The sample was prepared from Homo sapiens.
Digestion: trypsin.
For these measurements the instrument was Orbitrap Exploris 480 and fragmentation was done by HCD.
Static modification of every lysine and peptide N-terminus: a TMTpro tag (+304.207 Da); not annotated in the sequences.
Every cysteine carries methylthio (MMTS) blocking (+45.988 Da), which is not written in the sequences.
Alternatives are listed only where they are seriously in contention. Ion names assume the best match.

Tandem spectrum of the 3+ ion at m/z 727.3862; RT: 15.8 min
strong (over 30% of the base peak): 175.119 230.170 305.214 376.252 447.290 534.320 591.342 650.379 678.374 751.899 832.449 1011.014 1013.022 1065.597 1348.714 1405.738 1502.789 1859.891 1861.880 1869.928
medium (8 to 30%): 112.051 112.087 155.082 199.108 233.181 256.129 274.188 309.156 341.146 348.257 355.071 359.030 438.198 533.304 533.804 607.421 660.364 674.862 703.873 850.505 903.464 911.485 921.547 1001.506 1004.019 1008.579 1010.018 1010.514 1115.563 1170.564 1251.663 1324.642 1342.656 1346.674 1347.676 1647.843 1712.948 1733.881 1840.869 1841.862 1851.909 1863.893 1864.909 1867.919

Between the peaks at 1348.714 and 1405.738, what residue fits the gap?
Peak-to-peak difference 57.024; matches glycine (G), residue mass 57.021.

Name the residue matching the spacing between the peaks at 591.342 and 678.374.
They sit 87.032 apart, and that matches serine (S) (residue mass 87.032).

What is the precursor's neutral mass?
Neutral mass: 2179.137 Da; formula: (m/z − 1.00728) × 3.

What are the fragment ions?
  175.119 y1
  607.421 y2
  850.505 y5
  921.547 y6
  1008.579 y7
  1065.597 y8
  533.304 y8^2+
  1251.663 y10
  1348.714 y11
  674.862 y11^2+
  1405.738 y12
  1502.789 y13
  751.899 y13^2+
  1733.881 y16
  376.252 b1
  447.290 b2
  534.320 b3
  591.342 b4
  678.374 b5
  832.449 b7
  1115.563 b10
  660.364 b5-H2O
  911.485 b8-H2O
  348.257 a1
  650.379 a5
  155.082 internal PG
  309.156 internal PGPG
  341.146 internal GPGE
  438.198 internal PGPGE
  112.087 Imm-R-NH3
  305.214 cleaved tag
  533.804 y8^2+ M+1

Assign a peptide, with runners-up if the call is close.
AASGSPGPGEGSAGGEKR
Est. probability: 0.99

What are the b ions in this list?
b1, b2, b3, b4, b5, b7 and b10.

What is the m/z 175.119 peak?
The ion y1 gives the peak at m/z 175.119; it corresponds to the last residue (R), charge 1+.